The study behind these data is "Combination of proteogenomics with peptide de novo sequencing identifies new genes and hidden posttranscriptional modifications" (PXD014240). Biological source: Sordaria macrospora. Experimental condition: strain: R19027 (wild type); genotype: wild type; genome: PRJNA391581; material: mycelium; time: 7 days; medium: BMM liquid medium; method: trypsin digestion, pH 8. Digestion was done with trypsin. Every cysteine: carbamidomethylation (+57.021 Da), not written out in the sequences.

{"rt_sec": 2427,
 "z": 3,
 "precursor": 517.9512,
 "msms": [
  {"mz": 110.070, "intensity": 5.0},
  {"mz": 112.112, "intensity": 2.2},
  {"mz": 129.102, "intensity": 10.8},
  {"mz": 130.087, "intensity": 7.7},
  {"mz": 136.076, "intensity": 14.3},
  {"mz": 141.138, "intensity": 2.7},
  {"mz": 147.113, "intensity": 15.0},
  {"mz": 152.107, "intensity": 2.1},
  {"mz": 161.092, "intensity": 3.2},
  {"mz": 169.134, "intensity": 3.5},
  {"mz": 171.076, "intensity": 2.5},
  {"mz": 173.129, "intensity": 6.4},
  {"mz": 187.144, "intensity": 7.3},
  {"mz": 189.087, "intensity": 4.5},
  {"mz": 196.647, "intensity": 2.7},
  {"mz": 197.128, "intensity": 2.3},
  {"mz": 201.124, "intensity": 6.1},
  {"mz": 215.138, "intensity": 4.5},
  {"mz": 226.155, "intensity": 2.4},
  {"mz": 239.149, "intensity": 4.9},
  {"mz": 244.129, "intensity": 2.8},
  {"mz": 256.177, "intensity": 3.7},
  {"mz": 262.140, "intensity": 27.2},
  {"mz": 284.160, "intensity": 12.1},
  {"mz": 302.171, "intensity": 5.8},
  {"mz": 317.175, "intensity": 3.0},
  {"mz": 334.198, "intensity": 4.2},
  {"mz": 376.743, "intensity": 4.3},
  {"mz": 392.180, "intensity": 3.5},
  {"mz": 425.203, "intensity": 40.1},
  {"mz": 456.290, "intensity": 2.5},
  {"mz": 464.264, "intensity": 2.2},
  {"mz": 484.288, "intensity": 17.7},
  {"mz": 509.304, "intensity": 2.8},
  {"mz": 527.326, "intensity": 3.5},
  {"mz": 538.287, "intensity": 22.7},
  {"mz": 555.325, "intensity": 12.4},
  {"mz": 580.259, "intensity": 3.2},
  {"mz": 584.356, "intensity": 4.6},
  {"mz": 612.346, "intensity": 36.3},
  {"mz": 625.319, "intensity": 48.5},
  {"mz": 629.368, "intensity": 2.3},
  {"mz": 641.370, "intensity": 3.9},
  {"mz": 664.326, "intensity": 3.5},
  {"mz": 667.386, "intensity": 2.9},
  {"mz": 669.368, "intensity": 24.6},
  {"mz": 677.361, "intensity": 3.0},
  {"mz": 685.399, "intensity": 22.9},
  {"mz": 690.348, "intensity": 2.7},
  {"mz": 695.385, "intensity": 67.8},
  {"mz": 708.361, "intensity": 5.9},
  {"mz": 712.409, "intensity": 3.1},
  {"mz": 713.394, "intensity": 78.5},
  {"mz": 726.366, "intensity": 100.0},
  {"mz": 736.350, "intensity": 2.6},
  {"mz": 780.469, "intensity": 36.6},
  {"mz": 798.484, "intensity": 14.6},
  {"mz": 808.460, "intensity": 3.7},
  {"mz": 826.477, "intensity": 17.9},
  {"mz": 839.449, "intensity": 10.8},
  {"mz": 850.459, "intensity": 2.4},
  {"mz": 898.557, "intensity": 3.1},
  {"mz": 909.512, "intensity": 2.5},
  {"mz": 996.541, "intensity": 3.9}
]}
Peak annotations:
y1-H2O	129.10
y1-NH3	130.09
imm Y	136.08
y1	147.11
int TS-CO	161.09
int TS-H2O	171.08
int SL-CO	173.13
int TI-CO	187.14
int TS	189.09
int TI-H2O	197.13
int SL	201.12
int TI	215.14
b2-NH3	239.15
y2-H2O	244.13
b2	256.18
y2	262.14
int ITS-H2O	284.16
int ITS	302.17
int LYD	392.18
y3	425.20
a4	456.29
b9++	464.26
b4	484.29
a5	527.33
y4	538.29
b5	555.33
a6	584.36
b6	612.35
y5	625.32
a7	685.40
b7-H2O	695.39
y6-H2O	708.36
b7	713.39
y6	726.37
a8	798.48
b8-H2O	808.46
b8	826.48
y7	839.45
b9-H2O	909.51
b10-H2O	996.54
Peptide call: VRVEAGTITSLYDK (confident)
PTMs: none | Elemental formula: C68H114N18O23 | Matched intensity: 84% | Backbone bonds with an ion: 11 of 13 | Residues the ladder does not order: V1-R2, V3-E4